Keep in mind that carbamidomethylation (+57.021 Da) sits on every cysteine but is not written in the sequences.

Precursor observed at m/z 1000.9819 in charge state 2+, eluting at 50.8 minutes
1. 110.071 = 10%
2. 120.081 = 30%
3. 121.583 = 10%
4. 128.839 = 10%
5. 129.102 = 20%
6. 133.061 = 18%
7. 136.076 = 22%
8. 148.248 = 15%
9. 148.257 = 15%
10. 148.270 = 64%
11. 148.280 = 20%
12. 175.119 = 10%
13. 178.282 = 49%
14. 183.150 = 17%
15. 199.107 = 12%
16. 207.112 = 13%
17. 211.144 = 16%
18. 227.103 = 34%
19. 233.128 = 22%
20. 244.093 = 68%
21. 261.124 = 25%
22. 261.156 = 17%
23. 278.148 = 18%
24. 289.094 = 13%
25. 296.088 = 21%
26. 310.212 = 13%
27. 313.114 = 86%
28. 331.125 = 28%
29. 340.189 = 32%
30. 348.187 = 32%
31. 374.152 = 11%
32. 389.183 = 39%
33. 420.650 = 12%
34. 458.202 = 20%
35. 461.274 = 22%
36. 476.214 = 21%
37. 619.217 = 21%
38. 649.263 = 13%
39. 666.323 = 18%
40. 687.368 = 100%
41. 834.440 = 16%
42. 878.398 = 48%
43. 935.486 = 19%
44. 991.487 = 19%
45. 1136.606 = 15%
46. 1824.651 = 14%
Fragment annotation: immonium F (120.081); y1-H2O (129.102); immonium Y (136.076); b2 (244.093); y2 (261.156); b3-H2O (313.114); b3 (331.125); internal PEL (340.189); y3 (348.187); internal PYQ (389.183); y4 (461.274); internal PYQS (476.214); y6 (687.368); y7 (834.440); y8 (935.486)
What it could be: {"DQSFPYQSITFPELSNK": "high, 99%"}
PTMs: none; Explained intensity: 47%; Bonds covered: 8 of 16; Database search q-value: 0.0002; Protein: Beta-hexosaminidase subunit beta (HEXB, P07686); Neutral mass: 1999.949 Da; Termini: one end was not made by the enzyme; Order not fixed by the main ion series: D1-Q2, F4-I9, P12-E13, N16-K17

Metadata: Sample from Homo sapiens. Sample conditions: material: conditioned medium; strain: follower subpopulation. The protease here was trypsin. How were the spectra acquired? On Thermo Orbitrap Fusion Lumos Tribrid, using HCD.